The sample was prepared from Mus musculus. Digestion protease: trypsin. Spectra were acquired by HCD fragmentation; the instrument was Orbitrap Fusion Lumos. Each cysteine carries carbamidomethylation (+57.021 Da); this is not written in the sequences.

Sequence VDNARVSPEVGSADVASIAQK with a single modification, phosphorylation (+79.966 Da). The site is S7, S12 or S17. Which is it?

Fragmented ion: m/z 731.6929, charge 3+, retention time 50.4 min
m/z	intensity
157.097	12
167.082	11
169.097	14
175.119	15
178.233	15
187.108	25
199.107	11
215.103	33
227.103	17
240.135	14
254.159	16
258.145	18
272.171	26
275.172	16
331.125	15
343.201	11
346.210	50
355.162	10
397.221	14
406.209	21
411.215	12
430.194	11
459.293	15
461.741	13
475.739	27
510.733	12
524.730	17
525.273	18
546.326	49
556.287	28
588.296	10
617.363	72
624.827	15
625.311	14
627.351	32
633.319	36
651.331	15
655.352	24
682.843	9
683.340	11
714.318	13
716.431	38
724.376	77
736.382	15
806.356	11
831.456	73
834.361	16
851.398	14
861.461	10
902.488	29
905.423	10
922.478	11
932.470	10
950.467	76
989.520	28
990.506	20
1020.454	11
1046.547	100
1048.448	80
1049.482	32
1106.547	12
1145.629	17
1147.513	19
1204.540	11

Ion(s) y10 at 989.520, y11 at 1046.547 and b9 at 1048.448: match for S7, no match for S12. It is S7, and not S17, that fits y8 at 831.456, y11 at 1046.547 and b9 at 1048.448. The site is S7: VDNARVS(+79.97)PEVGSADVASIAQK.

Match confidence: firm, 99%
Assignments: {"y11": 1046.55, "b9": 1048.45, "b7-H3PO4": 724.38, "b9-H3PO4": 950.47, "y8": 831.46, "y6": 617.36, "y3": 346.21, "y5": 546.33, "y7": 716.43, "b2": 215.10, "y9": 902.49, "y10": 989.52, "b5": 556.29, "b9-H3PO4^2": 475.74, "a2": 187.11, "b6": 655.35, "b10": 1147.51, "y2-NH3": 258.15, "b10-H3PO4^2": 525.27, "b9^2": 524.73, "internal-PE": 227.10, "y12": 1145.63, "y2": 275.17, "internal-GSAD": 331.13, "y4": 459.29, "b8-H3PO4^2": 411.22, "internal-VG": 157.10, "b11-H3PO4": 1106.55, "internal-PE-CO": 199.11, "a9": 1020.45, "internal-ASIA": 343.20, "b11": 1204.54}